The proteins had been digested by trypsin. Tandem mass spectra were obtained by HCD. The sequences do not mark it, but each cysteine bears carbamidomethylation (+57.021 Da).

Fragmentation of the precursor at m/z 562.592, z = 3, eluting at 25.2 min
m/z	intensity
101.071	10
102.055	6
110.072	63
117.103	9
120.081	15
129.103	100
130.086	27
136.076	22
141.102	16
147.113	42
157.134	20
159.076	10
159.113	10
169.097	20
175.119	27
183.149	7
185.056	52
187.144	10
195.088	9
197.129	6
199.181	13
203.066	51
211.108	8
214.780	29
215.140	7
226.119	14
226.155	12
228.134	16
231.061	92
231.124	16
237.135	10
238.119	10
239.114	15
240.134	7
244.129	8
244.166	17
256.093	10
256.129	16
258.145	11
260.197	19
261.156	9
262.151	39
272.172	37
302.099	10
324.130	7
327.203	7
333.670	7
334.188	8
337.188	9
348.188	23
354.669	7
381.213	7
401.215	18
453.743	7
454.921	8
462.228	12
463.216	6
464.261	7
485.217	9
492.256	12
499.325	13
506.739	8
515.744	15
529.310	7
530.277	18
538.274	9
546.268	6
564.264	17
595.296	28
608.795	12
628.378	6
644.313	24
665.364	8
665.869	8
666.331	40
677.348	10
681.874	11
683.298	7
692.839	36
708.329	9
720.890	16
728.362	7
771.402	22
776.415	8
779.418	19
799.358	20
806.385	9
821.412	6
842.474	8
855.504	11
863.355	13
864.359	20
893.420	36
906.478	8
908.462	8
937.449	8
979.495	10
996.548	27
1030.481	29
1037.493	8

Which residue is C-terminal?
Lysine, i.e. K.

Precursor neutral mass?
The expression (m/z − 1.00728) × 3 evaluates to 1684.754 Da.

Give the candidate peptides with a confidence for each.
DDAPASVHSEITDSNK - confident, 99%

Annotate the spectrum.
147.113 y1, 261.156 y2, 348.188 y3, 463.216 y4, 564.264 y5, 677.348 y6, 806.385 y7, 893.420 y8, 1030.481 y9, 515.744 y9^2, 608.795 y11^2, 644.313 y12^2, 692.839 y13^2, 462.228 y13^3, 728.362 y14^2, 231.061 b2, 302.099 b3, 129.103 y1-18, 130.086 y1-17, 244.129 y2-17, 506.739 y9-18^2, 203.066 a2, 238.119 int. PAS-18, 240.134 int. APA, 256.129 int. PAS, 258.145 int. ASV, 492.256 int. PASVH, 102.055 imm(E), 110.072 imm(H)
Probable second peptide in the scan: KHQALQAEIAGHEPR, charge 3, m/z 562.30; its peaks: 175.119 y1, 272.172 y2, 401.215 y3, 538.274 y4, 595.296 y5, 666.331 y6, 779.418 y7, 906.478 b8, 908.462 y8, 979.495 y9